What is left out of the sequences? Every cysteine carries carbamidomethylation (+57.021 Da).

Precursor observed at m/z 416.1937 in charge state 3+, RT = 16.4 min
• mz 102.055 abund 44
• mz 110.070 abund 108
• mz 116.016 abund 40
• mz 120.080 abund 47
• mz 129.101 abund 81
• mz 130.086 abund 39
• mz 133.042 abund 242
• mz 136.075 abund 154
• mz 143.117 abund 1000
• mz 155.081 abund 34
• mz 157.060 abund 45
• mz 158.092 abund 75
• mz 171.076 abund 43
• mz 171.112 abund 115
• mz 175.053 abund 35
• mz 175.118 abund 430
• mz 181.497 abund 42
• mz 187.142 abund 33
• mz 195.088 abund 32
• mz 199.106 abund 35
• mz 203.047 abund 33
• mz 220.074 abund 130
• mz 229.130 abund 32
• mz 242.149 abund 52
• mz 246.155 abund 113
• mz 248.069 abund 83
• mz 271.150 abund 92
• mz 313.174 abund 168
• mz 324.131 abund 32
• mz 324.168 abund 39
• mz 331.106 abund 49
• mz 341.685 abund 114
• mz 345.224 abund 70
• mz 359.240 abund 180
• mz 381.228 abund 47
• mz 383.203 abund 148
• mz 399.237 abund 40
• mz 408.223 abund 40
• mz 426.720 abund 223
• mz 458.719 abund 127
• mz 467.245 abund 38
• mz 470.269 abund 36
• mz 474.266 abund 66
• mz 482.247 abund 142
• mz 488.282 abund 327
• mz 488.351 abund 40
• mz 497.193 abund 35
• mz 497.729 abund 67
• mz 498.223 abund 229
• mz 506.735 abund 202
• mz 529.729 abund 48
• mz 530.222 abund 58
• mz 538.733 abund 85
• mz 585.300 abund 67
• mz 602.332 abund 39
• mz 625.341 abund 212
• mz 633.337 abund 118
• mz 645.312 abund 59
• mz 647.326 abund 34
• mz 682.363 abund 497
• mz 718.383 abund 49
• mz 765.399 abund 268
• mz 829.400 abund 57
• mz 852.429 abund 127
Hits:
1. GICSM(ox)GHELAR - 0.99
Elemental formula: C49H83N17O17S2 | Calculated monoisotopic mass: 1245.5594 Da | Error: -0.1 ppm | Share of listed intensity explained: 70% | Bonds covered: 9 of 10 | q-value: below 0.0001 | Source protein: Transmembrane protein (TGME49_311230, A0A125YPQ0) | Residues: 4488-4498 | Protein's organism: Toxoplasma gondii | Observed mass: 1245.559 Da | Order taken from the database: G1-I2
Ion assignments: imm. E at 102.055; imm. H at 110.070; imm. C(cam) at 133.042; a2 at 143.117; y1-NH3 at 158.092; b2 at 171.112; y1 at 175.118; int(GH) at 195.088; int(CS-CO) at 220.074; y2-NH3 at 229.130; y2 at 246.155; int(CS) at 248.069; y5^2 at 313.174; int(GHE) at 324.131; y6^2 at 341.685; y3 at 359.240; y8-CH4SO^2 at 426.720; y8^2 at 458.719; y4-H2O at 470.269; y4 at 488.282; y9-CH4SO^2 at 506.735; y9-H2O^2 at 529.729; y9-NH3^2 at 530.222; y9^2 at 538.733; y5 at 625.341; y6 at 682.363; y7-CH4SO at 765.399; y7 at 829.400; y8-CH4SO at 852.429

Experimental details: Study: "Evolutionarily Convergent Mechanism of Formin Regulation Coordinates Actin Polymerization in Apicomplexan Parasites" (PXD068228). The biological source of the sample is Toxoplasma gondii ME49. Sample conditions: strain: ME49; extract: in-gel tryptic digest. Digestion enzyme: trypsin. Data were collected on Orbitrap Eclipse.